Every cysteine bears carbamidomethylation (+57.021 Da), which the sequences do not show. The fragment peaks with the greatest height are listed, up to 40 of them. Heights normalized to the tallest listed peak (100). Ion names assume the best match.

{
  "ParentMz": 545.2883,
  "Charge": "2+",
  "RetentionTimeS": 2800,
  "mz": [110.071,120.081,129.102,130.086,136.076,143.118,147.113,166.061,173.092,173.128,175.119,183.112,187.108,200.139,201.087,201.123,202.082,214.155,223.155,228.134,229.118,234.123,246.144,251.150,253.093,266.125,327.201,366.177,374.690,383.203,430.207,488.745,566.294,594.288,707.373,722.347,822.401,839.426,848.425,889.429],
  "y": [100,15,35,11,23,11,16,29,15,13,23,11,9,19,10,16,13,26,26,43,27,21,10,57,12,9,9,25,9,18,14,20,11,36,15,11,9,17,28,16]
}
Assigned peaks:
246.144 → y2 +QV
383.203 → y3 +H
839.426 → y7
488.745 → y8++ +H
251.150 → b2 +LH
366.177 → b3 +D
594.288 → b5 +VE
707.373 → b6 +L
228.134 → y2-H2O
229.118 → y2-NH3
822.401 → y7-NH3
223.155 → a2
566.294 → a5
253.093 → int(HD)
266.125 → int(HQ)
110.071 → H immonium
Peptide matches:
1) LHDVELHQV | 99%
Modifications: none | Calculated mass: 1088.5615 Da | Share of listed intensity explained: 52% | Bonds covered: 6 of 8 | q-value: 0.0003 | Source protein: Guanine nucleotide-binding protein subunit beta-5 (GNB5, A0A3S5ZPL0) | Residues: 132-140 | Protein's organism: Bos taurus | Termini: one end was not made by the enzyme

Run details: Organism: Bos taurus. Sample conditions: material: rod outer segment membranes. Digestion was done with trypsin. Which instrument and fragmentation? Orbitrap Exploris 480 and HCD.